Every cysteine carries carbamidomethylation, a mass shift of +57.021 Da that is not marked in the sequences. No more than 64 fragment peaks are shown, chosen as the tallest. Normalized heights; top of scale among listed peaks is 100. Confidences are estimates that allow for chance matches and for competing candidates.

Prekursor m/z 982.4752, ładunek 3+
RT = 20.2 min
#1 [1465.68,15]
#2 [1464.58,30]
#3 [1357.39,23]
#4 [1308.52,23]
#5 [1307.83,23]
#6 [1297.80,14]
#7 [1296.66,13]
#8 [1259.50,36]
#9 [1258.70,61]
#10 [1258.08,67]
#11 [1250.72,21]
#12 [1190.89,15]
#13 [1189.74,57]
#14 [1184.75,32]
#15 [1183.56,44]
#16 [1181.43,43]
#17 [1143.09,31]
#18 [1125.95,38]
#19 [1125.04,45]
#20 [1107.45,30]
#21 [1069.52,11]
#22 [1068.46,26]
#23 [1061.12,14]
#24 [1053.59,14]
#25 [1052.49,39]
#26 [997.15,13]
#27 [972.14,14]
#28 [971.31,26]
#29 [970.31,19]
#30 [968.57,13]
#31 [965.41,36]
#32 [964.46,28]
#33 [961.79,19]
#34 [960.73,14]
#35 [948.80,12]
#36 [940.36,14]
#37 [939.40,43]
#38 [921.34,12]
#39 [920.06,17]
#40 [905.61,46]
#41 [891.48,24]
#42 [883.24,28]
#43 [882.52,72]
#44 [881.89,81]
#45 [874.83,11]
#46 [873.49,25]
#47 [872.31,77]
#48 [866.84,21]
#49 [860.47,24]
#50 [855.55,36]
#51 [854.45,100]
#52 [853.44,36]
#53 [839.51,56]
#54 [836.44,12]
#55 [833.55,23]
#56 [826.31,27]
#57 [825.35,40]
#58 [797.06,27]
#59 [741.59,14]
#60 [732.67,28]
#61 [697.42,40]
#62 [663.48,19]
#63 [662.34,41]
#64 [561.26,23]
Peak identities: {"881.89": "b17²⁺", "1183.56": "y11 or y23²⁺", "939.40": "b18²⁺", "825.35": "y7", "826.31": "y7 isotope", "1068.46": "y10", "1061.12": "b21²⁺", "1296.66": "y12", "1069.52": "y10 isotope"}
Possible sequences:
- KPRPTRAEGSDVANAVLDGADCIM[Oxidation]LSGE	uncertain, 60%
Measured neutral mass: 2944.404 Da

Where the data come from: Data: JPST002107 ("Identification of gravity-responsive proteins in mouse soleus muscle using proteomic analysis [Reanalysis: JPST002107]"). Source organism: Mus musculus. Digestion was done with trypsin. Measured on LTQ Orbitrap Elite (CID). Fragment masses are of low resolution, good to about 0.5 m/z.